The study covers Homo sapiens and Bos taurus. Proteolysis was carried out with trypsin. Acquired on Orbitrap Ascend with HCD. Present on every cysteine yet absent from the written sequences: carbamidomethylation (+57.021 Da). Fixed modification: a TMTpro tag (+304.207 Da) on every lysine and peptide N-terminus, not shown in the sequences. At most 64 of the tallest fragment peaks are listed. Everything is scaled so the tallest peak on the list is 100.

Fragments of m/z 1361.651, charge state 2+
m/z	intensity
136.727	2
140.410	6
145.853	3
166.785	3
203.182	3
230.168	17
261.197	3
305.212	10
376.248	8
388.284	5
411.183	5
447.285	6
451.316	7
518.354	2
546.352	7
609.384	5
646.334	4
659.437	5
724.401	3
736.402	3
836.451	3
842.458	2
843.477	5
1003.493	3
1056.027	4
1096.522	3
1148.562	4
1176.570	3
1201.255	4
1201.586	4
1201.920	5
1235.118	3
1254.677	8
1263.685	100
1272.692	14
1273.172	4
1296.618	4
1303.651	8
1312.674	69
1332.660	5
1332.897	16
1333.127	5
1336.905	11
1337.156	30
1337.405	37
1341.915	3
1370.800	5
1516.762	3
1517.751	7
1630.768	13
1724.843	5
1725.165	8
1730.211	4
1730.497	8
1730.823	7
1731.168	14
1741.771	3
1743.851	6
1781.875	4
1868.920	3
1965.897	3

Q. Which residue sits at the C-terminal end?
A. Residue: lysine (K).

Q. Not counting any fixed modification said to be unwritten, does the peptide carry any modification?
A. Yes, this peptide carries phosphorylation on S5 and phosphorylation on S7.

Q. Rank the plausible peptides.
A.
* AAVLS[Phospho]DS[Phospho]EDEEKASAK: 0.99

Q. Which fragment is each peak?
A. whole tag at 305.212; b1 at 376.248; b2 at 447.285; y1 at 451.316; a3 at 518.354; b3 at 546.352; y3 at 609.384; b4 at 659.437; b6-H3PO4 at 843.477; parent-H3PO4++ at 1312.674; y7 at 1370.800; y10 at 1781.875; y12-H3PO4 at 1965.897

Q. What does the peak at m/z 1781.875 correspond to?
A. The identity of the m/z 1781.875 peak is y10: the last 10 residues (SEDEEKASAK), charge 1+.

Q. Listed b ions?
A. b1, b2, b3 and b4.

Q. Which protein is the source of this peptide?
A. Protein IWS1 homolog (IWS1, Q96ST2, Homo sapiens), residues 394 to 409.